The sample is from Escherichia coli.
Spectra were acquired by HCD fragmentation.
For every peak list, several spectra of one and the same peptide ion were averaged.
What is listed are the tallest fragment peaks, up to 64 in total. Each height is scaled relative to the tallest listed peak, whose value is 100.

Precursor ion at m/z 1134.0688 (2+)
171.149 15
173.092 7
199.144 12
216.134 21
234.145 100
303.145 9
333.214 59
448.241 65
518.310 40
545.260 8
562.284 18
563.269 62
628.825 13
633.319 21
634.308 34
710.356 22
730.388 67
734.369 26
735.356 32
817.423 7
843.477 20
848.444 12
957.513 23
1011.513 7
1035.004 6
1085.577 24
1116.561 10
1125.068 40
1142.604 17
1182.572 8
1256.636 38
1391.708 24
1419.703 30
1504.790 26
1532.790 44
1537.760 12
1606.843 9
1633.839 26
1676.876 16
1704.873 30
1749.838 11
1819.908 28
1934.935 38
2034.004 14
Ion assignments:
y2 234.145
y3 333.214
y4 448.241
y5 563.269
y6 634.308
y7 735.356
y8 848.444
y9 1011.513
y11 1182.572
y14 1537.760
y16 1749.838
y18++ 1035.004
b2 199.144
b4 518.310
b6 730.388
b7 843.477
b8 957.513
b9 1085.577
b10 1142.604
b11 1256.636
b11++ 628.825
b12 1419.703
b12++ 710.356
b13 1532.790
b14 1633.839
b14++ 817.423
b15 1704.873
b16 1819.908
b17 1934.935
b18 2034.004
y2-H2O 216.134
y5-H2O 545.260
a2 171.149
a12 1391.708
a13 1504.790
a15 1676.876
precursor-H2O++ 1125.068
TA internal 173.092
Peptide: VVYRPDINQGNYLTAN[+0.9840]DVSK 0.99
Formula: C99H155N27O34
Calculated monoisotopic mass: 2266.1230 Da
Explained intensity: 92%
Protein: Outer membrane protein assembly factor BamE (bamE, P0A937)
Location: 26-45
Organism: Escherichia coli